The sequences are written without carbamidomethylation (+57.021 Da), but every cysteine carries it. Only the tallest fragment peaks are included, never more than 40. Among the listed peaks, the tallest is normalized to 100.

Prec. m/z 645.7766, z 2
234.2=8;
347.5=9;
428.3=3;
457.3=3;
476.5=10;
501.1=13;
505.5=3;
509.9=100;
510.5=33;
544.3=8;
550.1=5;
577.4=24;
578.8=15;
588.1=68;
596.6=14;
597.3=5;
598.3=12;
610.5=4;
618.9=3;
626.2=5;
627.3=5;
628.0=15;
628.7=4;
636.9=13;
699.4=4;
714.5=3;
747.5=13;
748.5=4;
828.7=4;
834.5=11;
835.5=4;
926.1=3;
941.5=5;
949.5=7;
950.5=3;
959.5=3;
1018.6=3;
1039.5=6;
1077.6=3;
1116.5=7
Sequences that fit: {"SSS[+79.9663]DSGLTELSK": 0.80, "S[+79.9663]SSDSGLTELSK": 0.10, "SS[+79.9663]SDSGLTELSK": 0.05}
The fragments leave the site open.
Protein match: Probable xyloglucan glycosyltransferase 6 (CSLC6, Q9SRT3)
Residues: 606-617
Organism: Arabidopsis thaliana
Fragment ions (best match): 234.2 [y2]; 347.5 [y3]; 476.5 [y4]; 577.4 [y5]; 747.5 [y7]; 834.5 [y8]; 949.5 [y9]; 457.3 [b4]; 544.3 [b5]; 714.5 [b7]; 1018.6 [y10-H3PO4]; 509.9 [y10-H3PO4++]; 959.5 [b10-H3PO4]; 1039.5 [b10-H2O]; 596.6 [p-H3PO4++]; 636.9 [p-H2O++]; 748.5 [y7 iso1]; 835.5 [y8 iso1]; 950.5 [y9 iso1]

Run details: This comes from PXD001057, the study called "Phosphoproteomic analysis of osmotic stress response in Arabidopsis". The sample comes from Arabidopsis thaliana. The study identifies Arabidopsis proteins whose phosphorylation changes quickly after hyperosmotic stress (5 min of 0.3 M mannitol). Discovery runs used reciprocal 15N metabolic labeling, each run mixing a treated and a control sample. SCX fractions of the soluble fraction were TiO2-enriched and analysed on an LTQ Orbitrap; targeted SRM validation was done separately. Sample details: strain: Columbia-0; genotype: wild type; time: 10 d growth, 5 min treatment; medium: modified Murashige and Skoog liquid medium with 1% sucrose; extract: soluble fraction, phosphopeptides enriched by TiO2; fraction: SCX fraction 4. Analysis was carried out on LTQ Orbitrap. The fragment scans are low resolution (about ±0.5 m/z).